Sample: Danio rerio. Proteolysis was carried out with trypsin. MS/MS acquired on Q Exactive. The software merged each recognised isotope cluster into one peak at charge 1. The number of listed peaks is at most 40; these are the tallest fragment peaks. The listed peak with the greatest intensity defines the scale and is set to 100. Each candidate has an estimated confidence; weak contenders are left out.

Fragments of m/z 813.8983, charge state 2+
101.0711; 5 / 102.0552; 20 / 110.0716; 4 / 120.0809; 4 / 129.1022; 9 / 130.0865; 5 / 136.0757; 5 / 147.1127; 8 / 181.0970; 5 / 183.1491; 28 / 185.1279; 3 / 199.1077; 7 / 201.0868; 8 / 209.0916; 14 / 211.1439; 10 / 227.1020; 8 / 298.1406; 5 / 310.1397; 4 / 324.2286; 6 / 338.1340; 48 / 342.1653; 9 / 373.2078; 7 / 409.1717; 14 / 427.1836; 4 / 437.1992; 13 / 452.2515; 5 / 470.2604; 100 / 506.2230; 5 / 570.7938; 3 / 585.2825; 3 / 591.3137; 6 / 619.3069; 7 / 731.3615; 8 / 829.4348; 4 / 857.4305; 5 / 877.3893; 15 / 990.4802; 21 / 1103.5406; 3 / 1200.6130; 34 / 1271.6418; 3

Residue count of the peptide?
Peptide length = 14 residues.

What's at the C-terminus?
It is lysine (K).

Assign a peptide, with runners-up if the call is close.
EPEAPILYEDPPEK - 99%

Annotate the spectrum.
y1+ = 147.1127; y3+ = 373.2078; y4+ = 470.2604; y5+ = 585.2825; y7+ = 877.3893; y8+ = 990.4802; y9+ = 1103.5406; y10+ = 1200.6130; y11+ = 1271.6418; b2+ = 227.1020; b4+ = 427.1836; y1-H2O+ = 129.1022; y1-NH3+ = 130.0865; y4-H2O+ = 452.2515; b2-H2O+ = 209.0916; b3-H2O+ = 338.1340; b4-H2O+ = 409.1717; b5-H2O+ = 506.2230; b6-H2O+ = 619.3069; a1+ = 102.0552; a2+ = 199.1077; internal PI-CO = 183.1491; internal EA = 201.0868; internal PI = 211.1439; internal PEA = 298.1406; internal DPP = 310.1397; internal PIL = 324.2286; internal PILYED = 731.3615; Imm-Y = 136.0757

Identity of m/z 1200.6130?
m/z 1200.6130 is labelled y10+, which refers to the last 10 residues (PILYEDPPEK), charge 1+.

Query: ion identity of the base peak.
The peak at m/z 470.2604 is the ion y4+, which here means the last 4 residues (PPEK), charge 1+.

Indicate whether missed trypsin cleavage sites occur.
It has none.